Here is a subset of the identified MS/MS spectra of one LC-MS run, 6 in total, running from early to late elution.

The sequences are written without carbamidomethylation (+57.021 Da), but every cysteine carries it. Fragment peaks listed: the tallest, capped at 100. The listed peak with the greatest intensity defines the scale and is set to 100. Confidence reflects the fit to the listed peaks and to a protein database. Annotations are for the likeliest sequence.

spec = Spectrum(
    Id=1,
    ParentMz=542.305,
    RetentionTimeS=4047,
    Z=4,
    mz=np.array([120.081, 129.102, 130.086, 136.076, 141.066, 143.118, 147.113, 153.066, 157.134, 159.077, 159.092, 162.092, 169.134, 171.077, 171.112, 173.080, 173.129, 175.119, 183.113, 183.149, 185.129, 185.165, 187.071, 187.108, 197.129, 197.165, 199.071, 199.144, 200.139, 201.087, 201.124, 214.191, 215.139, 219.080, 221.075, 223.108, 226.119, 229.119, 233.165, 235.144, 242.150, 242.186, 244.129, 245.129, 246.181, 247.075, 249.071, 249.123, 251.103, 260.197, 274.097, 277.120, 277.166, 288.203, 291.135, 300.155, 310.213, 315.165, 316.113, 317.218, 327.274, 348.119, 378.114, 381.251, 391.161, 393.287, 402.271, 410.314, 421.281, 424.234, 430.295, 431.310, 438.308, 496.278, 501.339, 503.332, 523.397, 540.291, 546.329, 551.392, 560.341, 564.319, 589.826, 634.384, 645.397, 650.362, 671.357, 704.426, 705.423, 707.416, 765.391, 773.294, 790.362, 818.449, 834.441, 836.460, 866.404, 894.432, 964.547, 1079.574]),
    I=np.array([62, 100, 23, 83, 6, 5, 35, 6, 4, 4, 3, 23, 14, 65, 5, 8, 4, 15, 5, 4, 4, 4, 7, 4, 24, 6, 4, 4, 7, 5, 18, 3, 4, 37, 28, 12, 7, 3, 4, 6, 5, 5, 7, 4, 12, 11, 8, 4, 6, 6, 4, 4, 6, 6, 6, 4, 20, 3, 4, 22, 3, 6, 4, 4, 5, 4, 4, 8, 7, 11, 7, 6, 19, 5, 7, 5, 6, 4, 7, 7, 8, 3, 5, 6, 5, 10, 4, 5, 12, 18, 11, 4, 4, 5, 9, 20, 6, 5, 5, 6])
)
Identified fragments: F immonium at 120.08; y1-H2O at 129.10; y1-NH3 at 130.09; Y immonium at 136.08; y1 at 147.11; y3²⁺ at 173.13; a2 at 214.19; b2 at 242.19; y2 at 246.18; internal-IAD at 300.16; internal-IPV at 310.21; internal-GTGV at 315.17; internal-PVIA at 381.25; y4 at 402.27; a4 at 410.31; b4-NH3 at 421.28; b4 at 438.31; internal-PVIAD at 496.28; a5 at 523.40; y10²⁺ at 540.29; b5 at 551.39; y6 at 560.34; y11²⁺ at 589.83; y12²⁺ at 671.36; y7 at 707.42; y8-H2O at 818.45; y8 at 836.46; y9 at 964.55; y10 at 1079.57
Candidate: KIPVIADSYVDKEFGTGVVK selected as M+1 (very strong, 99%)
Monoisotopic mass: 2164.1780 Da | Matched intensity: 45% | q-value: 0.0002 | Residues the ladder does not order: K1-I2, P3-V4, A6-S8, G15-T16

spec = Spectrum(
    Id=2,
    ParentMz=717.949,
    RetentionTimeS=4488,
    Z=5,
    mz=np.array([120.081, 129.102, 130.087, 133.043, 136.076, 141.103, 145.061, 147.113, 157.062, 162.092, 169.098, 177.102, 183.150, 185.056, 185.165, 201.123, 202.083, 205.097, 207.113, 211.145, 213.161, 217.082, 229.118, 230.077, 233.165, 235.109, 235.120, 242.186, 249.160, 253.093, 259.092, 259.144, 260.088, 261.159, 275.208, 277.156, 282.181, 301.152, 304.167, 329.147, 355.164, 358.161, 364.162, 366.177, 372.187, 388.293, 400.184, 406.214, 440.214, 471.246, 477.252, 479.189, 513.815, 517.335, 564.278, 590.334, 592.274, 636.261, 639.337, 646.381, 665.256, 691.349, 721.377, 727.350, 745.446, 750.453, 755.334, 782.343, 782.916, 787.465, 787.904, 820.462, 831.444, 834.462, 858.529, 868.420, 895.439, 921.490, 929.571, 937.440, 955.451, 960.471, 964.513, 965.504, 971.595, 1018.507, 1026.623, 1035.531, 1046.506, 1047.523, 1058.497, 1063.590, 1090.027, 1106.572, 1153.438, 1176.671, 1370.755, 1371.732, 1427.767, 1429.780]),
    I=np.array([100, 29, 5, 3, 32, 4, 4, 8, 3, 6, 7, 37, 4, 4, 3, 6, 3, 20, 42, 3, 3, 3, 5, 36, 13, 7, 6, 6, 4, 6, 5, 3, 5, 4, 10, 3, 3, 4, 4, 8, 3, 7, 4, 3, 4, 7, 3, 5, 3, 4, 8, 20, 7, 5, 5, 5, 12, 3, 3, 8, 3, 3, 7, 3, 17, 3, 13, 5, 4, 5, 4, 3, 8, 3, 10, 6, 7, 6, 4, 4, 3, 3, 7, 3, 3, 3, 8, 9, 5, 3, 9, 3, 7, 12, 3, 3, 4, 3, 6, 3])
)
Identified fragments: F immonium at 120.08; y1-H2O at 129.10; y1-NH3 at 130.09; C(cam) immonium at 133.04; Y immonium at 136.08; internal-PA-CO at 141.10; internal-SG at 145.06; y1 at 147.11; internal-PA at 169.10; a2 at 177.10; internal-IV-CO at 185.17; internal-LS at 201.12; b2 at 205.10; internal-SF-CO at 207.11; internal-IV at 213.16; internal-DI at 229.12; internal-SF at 235.11; internal-PH at 235.12; internal-LK at 242.19; internal-IY-CO at 249.16; internal-HD at 253.09; internal-EE at 259.09; internal-SGD at 260.09; y2 at 275.21; internal-IY at 277.16; internal-PAI at 282.18; b3 at 304.17; internal-VEE at 358.16; internal-PEH at 364.16; internal-HDI at 366.18; y3 at 388.29; internal-IVEE at 471.25; internal-PEHD at 479.19; y9²⁺ at 513.82; y4 at 517.34; internal-PEHDI at 592.27; internal-PHGPSC at 636.26; internal-PAIVEE at 639.34; y5 at 646.38; y6 at 745.45; internal-PEHDIY at 755.33; b7 at 782.34; y14²⁺ at 782.92; y15²⁺ at 831.44; y7 at 858.53; b8 at 895.44; y8 at 929.57; y17²⁺ at 960.47; y9 at 1026.62; y19²⁺ at 1046.51; b9 at 1058.50; y20²⁺ at 1090.03; y12 at 1370.76; y13 at 1427.77
Candidate: GFVPEHDIYLSFSGDEEPHGPSCPAIVEELKK selected as M+2 (very strong, 99%)
Monoisotopic mass: 3582.6977 Da | Matched intensity: 70% | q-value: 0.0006 | Residues the ladder does not order: G1-F2, P4-D7, L10-F12, G14-D15, P21-C23

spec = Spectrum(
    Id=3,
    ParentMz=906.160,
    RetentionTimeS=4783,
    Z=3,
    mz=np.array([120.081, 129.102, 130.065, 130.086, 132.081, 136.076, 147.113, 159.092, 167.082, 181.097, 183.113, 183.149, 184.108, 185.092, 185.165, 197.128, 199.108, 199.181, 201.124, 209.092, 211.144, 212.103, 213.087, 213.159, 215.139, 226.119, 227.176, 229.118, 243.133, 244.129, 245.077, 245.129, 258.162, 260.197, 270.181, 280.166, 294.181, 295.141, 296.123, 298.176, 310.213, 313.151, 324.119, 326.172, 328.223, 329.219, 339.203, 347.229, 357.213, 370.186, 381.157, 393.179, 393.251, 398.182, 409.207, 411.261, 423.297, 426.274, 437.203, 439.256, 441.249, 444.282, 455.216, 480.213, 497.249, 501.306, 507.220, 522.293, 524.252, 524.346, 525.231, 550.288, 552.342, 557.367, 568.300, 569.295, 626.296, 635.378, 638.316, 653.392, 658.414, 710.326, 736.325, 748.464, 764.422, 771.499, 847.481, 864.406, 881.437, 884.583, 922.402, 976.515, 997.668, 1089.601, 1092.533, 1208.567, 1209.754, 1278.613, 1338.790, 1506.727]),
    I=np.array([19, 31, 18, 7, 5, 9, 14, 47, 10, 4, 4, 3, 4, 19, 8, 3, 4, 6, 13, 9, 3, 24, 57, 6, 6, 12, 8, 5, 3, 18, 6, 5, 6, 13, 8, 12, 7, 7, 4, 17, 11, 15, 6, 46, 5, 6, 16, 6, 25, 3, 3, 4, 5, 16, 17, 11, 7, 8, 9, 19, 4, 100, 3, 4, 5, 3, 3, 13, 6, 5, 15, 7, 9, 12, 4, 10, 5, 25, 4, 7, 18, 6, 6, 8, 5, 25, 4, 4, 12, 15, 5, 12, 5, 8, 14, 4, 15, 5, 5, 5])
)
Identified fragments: y1-H2O at 129.10; y1-NH3 at 130.09; y1 at 147.11; W immonium at 159.09; b2-H2O at 226.12; b2 at 244.13; y2 at 260.20; y5-H2O²⁺ at 270.18; internal-IPS-H2O at 280.17; internal-PTN-H2O at 295.14; internal-IPS at 298.18; internal-ILT-H2O at 310.21; internal-PTN at 313.15; internal-LPD at 326.17; internal-ILT at 328.22; a3 at 329.22; b3-H2O at 339.20; y3 at 347.23; b3 at 357.21; internal-PNW at 398.18; internal-IPSI at 411.26; y4-H2O at 426.27; internal-PDII at 439.26; y4 at 444.28; internal-EPDI at 455.22; internal-PNWV at 497.25; internal-PDPTN at 525.23; internal-PDIIL at 552.34; y5 at 557.37; b5 at 569.30; internal-PNWVE at 626.30; internal-PDIILT at 653.39; y6 at 658.41; internal-PTNPNW at 710.33; y7 at 771.50; b8-NH3 at 864.41; b8 at 881.44; y8 at 884.58; y9 at 997.67; b10 at 1092.53; y11 at 1209.75; b11 at 1278.61; y12 at 1338.79; b13 at 1506.73
Candidate: DKLPDPTNPNWVEPDIILTIPSIK selected as M+1 (very strong, 99%)
Monoisotopic mass: 2714.4531 Da | Matched intensity: 59% | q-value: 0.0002 | Residues the ladder does not order: D1-K2, P4-D5, P6-N8, P9-N10, P14-D15

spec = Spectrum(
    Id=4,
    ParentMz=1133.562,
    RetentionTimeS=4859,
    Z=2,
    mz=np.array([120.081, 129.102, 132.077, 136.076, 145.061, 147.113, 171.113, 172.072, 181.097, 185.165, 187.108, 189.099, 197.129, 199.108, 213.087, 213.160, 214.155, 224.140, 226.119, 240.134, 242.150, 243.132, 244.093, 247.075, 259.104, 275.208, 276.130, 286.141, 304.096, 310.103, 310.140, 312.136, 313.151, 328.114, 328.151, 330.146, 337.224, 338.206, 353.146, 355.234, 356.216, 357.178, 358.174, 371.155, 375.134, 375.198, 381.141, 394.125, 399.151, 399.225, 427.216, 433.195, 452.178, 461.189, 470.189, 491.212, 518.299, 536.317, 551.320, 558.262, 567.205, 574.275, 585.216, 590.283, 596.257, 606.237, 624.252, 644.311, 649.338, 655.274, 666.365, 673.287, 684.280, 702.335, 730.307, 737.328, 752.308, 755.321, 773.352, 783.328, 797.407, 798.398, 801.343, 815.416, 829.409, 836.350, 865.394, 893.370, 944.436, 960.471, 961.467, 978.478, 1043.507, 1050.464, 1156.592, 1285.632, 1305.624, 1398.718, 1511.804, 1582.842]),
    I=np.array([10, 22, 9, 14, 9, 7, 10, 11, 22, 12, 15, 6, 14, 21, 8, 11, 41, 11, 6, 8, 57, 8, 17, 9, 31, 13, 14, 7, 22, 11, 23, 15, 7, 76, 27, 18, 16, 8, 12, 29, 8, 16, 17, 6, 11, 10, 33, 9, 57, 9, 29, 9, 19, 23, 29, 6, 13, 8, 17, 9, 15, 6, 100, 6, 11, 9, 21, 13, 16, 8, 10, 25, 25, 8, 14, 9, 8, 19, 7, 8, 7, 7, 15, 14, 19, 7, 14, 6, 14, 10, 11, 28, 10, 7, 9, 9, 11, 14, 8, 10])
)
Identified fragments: F immonium at 120.08; y1-H2O at 129.10; Y immonium at 136.08; y1 at 147.11; b2 at 213.09; internal-GDA at 244.09; y2 at 275.21; internal-ADV at 286.14; b3-H2O at 310.10; b3 at 328.11; internal-ILE-H2O at 338.21; internal-ILE at 356.22; internal-AADV at 357.18; a4 at 371.16; b4-H2O at 381.14; internal-DYD at 394.13; b4 at 399.15; internal-DVAI at 399.23; b5-H2O at 452.18; b5 at 470.19; y4 at 551.32; b6-H2O at 567.21; b6 at 585.22; b7 at 684.28; b8 at 755.32; y6 at 829.41; y7 at 944.44; y8 at 1043.51; y9 at 1156.59; y10 at 1285.63; y11 at 1398.72; y12 at 1511.80; y13 at 1582.84
Candidate: [+26.0157]-EGDAADVAILELVDYDFEKK (strong, 90%)
Monoisotopic mass: 2265.1053 Da | Matched intensity: 40% | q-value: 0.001 | Residues the ladder does not order: E1-G2, Y15-D16, F17-E18

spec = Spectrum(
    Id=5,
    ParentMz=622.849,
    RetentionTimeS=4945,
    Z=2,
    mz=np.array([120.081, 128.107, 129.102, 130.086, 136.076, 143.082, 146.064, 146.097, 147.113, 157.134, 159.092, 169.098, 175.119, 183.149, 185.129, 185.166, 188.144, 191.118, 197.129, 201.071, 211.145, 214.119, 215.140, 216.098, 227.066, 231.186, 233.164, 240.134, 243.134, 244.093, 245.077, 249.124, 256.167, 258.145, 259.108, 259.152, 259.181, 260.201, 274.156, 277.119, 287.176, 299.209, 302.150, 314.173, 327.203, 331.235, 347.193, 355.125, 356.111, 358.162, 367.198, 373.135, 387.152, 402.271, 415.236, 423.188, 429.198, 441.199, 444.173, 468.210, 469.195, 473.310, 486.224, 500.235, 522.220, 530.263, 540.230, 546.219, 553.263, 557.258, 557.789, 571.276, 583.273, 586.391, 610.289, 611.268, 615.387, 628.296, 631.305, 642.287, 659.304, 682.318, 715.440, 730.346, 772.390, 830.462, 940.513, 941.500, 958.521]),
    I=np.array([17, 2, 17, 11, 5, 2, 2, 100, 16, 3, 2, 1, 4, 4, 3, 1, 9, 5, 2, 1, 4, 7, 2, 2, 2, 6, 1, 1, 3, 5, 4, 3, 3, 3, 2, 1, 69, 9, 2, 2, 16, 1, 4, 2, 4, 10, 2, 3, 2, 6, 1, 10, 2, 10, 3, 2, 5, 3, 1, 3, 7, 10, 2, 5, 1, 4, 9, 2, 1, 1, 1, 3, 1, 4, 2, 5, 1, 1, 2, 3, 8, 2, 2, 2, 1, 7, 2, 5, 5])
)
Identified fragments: F immonium at 120.08; y1-H2O at 129.10; y1-NH3 at 130.09; internal-AA at 143.08; y1 at 147.11; internal-IA-CO at 157.13; internal-IA at 185.13; internal-AAA at 214.12; internal-EI-CO at 215.14; internal-QD-CO at 216.10; internal-DE-H2O at 227.07; internal-EI at 243.13; internal-QD at 244.09; internal-DE at 245.08; internal-IAA at 256.17; a2 at 259.18; y2 at 260.20; b2 at 287.18; internal-EIA at 314.17; internal-IAAA at 327.20; y3 at 331.24; internal-QDE-H2O at 355.13; internal-DEI at 358.16; internal-QDE at 373.14; y4 at 402.27; b3 at 415.24; internal-DEIA at 429.20; y5 at 473.31; internal-QDEI at 486.22; b4 at 530.26; y6 at 586.39; b5 at 659.30; y7 at 715.44; b6 at 772.39; y8 at 830.46; y9-H2O at 940.51; y9-NH3 at 941.50; y9 at 958.52
Candidate: [+26.0157]-IFQDEIAAALK (strong, 85%)
Monoisotopic mass: 1243.6812 Da | Matched intensity: 56% | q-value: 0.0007 | Residues the ladder does not order: I1-F2

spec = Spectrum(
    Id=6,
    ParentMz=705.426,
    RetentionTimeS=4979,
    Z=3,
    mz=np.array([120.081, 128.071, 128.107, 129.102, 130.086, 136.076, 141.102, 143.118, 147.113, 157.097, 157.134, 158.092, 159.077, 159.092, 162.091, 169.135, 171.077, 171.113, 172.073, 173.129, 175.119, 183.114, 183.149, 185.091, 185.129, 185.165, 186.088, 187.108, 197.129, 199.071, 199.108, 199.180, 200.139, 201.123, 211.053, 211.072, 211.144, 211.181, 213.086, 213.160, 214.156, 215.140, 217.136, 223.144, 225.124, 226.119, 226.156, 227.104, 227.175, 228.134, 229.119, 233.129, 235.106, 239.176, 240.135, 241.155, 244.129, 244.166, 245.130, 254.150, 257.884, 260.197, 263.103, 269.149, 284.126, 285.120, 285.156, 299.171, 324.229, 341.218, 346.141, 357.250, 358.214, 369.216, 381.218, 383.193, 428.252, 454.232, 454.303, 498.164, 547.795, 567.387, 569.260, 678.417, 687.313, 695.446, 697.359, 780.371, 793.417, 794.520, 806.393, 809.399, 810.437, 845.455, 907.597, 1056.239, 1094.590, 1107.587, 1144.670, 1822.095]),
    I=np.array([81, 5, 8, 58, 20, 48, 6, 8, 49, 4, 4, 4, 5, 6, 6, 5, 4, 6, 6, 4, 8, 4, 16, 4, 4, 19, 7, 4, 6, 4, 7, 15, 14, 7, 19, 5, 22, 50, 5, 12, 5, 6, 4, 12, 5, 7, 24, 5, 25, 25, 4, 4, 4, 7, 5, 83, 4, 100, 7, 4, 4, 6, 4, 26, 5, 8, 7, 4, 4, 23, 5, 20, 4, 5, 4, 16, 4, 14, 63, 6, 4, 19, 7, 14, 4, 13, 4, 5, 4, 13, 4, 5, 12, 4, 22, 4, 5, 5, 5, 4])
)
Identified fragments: a1 at 128.07; y1-H2O at 129.10; y1-NH3 at 130.09; y1 at 147.11; y2-H2O at 226.16; a2 at 241.16; y2 at 244.17; b2 at 269.15; internal-ING at 285.16; internal-LNA at 299.17; internal-LPL at 324.23; internal-LIN at 341.22; y3 at 357.25; b3 at 383.19; internal-ADKL at 428.25; b4 at 454.23; y4 at 454.30; b10²⁺ at 547.80; y5 at 567.39; b5 at 569.26; y6-NH3 at 678.42; y6 at 695.45; b6 at 697.36; b7-NH3 at 793.42; y7 at 794.52; b7 at 810.44; y8 at 907.60; b10 at 1094.59
Candidate: [+26.0157]-ELNADKLINGILVQLPLPK (strong, 90%)
Monoisotopic mass: 2113.2511 Da | Matched intensity: 49% | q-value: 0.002 | Residues the ladder does not order: E1-L2, I8-G10

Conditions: Species of origin: Treponema denticola ATCC 35405. The sample: strain: ATCC 35405. Proteins were cut into peptides with trypsin. The instrument in this experiment was Q Exactive; ions were fragmented by HCD.